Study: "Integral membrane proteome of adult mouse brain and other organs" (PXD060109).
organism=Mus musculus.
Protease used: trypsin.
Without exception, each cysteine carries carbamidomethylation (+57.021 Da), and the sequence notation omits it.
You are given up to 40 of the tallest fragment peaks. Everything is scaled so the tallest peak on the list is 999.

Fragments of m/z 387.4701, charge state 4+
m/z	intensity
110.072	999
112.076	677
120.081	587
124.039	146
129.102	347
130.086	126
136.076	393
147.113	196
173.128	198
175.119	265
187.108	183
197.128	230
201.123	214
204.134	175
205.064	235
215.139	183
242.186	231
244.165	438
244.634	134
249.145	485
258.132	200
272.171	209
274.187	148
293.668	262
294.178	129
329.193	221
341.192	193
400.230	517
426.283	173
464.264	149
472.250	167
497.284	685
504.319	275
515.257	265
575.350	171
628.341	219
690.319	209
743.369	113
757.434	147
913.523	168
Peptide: [Formyl]-KLRPLYNHPAGPR (confidence 0.25); alternatively K[Formyl]LRPLYNHPAGPR (confidence 0.15); alternatively something else (confidence 0.60)
Localization is not certain.
Observed mass: 1545.851 Da
Marked peaks (best match): y1+ = 175.12; y2+ = 272.17; y3+ = 329.19; y4+ = 400.23; y5+ = 497.28; y5++ = 249.15; y12+++ = 464.26; b3+ = 426.28; b7+ = 913.52; a1+ = 129.10; a2+ = 242.19; Imm-H = 110.07; Imm-Y = 136.08